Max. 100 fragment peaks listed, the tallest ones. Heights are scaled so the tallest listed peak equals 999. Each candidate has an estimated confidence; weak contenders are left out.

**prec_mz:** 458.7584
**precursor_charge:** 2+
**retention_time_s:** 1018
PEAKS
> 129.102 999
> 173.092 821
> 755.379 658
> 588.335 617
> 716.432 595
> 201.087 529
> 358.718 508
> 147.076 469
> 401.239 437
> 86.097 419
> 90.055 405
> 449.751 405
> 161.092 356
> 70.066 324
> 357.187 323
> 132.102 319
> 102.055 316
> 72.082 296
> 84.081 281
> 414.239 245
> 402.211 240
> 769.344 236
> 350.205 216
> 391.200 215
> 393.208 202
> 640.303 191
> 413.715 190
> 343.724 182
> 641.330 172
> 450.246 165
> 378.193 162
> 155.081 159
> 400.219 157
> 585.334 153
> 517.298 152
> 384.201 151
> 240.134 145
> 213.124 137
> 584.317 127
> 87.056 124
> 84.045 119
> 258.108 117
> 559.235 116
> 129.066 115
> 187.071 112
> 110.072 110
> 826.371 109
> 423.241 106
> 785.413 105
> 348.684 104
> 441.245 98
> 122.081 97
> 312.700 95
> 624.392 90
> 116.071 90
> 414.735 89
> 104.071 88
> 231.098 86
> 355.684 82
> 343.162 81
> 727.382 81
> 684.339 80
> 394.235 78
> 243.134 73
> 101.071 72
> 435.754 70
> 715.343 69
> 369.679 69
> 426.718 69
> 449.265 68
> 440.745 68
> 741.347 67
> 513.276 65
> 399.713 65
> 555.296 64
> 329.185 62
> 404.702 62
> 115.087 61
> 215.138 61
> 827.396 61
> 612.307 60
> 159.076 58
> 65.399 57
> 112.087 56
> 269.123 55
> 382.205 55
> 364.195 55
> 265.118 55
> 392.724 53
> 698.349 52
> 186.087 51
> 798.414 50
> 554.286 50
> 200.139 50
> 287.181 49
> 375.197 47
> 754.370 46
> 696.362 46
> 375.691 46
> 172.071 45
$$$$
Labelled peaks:
y1 132.102
y5 517.298
y6 588.335
y7 716.432
y7^2 358.718
y8^2 423.241
b2 201.087
b3 329.185
b4 400.219
b8 785.413
b8^2 393.208
y2-H2O 243.134
y7-NH3^2 350.205
y8-H2O^2 414.239
b4-H2O 382.205
b8-H2O^2 384.201
a2 173.092
prec-H2O^2 449.751
prec-NH3^2 450.246
AGE internal 258.108
Imm-E-H2O 84.045
Imm-K-NH3 84.081
Imm-L/I 86.097
Imm-E 102.055
Candidates:
1) AEKAKAGEL, probability 98%
PTMs: none | Formula: C39H69N11O14 | Mass error: -0.3 ppm | Share of listed intensity explained: 39% | Protein: Splicing factor 3B subunit 1 (SF3B1, O75533) | Position in protein: 173-181 | Organism: Homo sapiens | Observed mass: 915.502 Da | Residues whose order the peaks leave open: K5-E8

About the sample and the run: The specimen is from Homo sapiens. Conditions of this sample: strain: HMy2.C1R transfected with HLA-B*40:02; material: B lymphoblastoid cells; extract: HLA class I-bound peptides (W6/32 immunoaffinity, acid elution). The analysis was done without digesting the sample with a protease. For these measurements the instrument was Q Exactive and fragmentation was done by HCD.